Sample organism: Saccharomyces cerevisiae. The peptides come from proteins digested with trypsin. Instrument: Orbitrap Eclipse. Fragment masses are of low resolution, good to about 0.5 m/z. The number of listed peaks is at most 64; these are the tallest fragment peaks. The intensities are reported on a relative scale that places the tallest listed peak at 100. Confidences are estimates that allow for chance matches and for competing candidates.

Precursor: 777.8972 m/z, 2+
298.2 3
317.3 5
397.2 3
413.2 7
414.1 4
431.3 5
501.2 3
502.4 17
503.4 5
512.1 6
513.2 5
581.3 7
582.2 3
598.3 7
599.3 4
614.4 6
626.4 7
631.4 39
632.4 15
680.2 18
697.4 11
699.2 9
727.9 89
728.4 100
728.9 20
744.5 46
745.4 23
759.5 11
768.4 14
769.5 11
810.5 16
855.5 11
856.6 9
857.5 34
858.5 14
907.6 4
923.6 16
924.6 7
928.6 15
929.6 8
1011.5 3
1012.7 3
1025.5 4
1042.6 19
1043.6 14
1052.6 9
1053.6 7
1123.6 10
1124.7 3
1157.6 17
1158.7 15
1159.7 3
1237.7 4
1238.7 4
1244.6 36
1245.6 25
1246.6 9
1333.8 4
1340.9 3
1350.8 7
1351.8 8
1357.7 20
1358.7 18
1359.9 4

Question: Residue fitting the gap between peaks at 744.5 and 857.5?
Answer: The spacing comes out at 113.0. That corresponds to leucine or isoleucine (L/I), residue mass 113.1.

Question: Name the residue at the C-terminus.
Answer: K = lysine.

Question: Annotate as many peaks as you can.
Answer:
397.2 → y3
1237.7 → y11
431.3 → b4
631.4 → b6
744.5 → b7
857.5 → b8
680.2 → y6-H2O
907.6 → y8-NH3
413.2 → b4-H2O
614.4 → b6-NH3
502.4 → a5
632.4 → b6 M+1
745.4 → b7 M+1
858.5 → b8 M+1
1238.7 → y11 M+1

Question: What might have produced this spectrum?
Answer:
1. ETSLVTIIGEDSYK - 0.99

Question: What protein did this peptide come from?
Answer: Ubiquitin-activating enzyme E1-like (UBA2, P52488), residues 4 to 17.

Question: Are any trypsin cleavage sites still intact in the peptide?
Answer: None.

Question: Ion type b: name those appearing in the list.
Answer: b4, b6, b7 and b8.

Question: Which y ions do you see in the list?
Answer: y3 and y11.